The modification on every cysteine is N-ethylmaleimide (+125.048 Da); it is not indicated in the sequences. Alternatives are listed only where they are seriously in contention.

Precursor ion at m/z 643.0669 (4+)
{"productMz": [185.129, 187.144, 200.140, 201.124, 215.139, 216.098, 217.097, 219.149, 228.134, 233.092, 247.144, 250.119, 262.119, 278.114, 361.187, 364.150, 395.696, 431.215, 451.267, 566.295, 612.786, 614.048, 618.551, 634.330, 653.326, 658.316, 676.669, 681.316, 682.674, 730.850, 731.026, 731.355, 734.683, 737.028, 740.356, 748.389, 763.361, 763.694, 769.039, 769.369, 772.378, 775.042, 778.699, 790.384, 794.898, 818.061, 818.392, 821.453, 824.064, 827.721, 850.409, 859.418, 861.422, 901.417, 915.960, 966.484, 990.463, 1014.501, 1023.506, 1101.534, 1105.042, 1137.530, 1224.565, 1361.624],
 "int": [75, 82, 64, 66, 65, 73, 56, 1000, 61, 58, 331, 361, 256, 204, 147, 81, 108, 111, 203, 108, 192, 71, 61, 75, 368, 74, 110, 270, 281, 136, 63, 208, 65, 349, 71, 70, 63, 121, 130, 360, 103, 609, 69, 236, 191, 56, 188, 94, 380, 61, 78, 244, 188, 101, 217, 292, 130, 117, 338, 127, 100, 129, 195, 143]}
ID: VFNYNTLEKVHSFEAHSDYLR
Match probability: 99%
Close rivals: n/a
Mods: none | Formula: C117H169N31O35 | Calculated mass: 2568.2397 Da | Error: -0.5 ppm | Intensity explained: 78% | Backbone bonds with an ion: 18 of 20 | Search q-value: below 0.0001 | Protein match: Coatomer subunit beta' (beta'COP, O62621) | Location: 83-103 | Stretches of unproven order: Y19-R21
What each peak is: 451.267 y3, 566.295 y4, 653.326 y5, 790.384 y6, 395.696 y6^2, 861.422 y7, 431.215 y7^2, 990.463 y8, 1137.530 y9, 1224.565 y10, 612.786 y10^2, 1361.624 y11, 681.316 y11^2, 730.850 y12^2, 794.898 y13^2, 859.418 y14^2, 915.960 y15^2, 966.484 y16^2, 1023.506 y17^2, 682.674 y17^3, 1105.042 y18^2, 737.028 y18^3, 775.042 y19^3, 824.064 y20^3, 247.144 b2, 361.187 b3, 772.378 y6-18, 850.409 y14-18^2, 1014.501 y17-18^2, 219.149 a2, 187.144 internal TL-28, 215.139 internal TL, 216.098 internal NT, 250.119 internal NY-28, 262.119 internal FN, 278.114 internal NY, 364.150 internal SFE, 731.355 y12^2 13C

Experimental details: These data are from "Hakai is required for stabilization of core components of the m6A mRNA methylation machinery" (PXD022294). Sample organism: Drosophila melanogaster. The sample was digested using trypsin. For these measurements the instrument was Q Exactive Plus and fragmentation was done by HCD.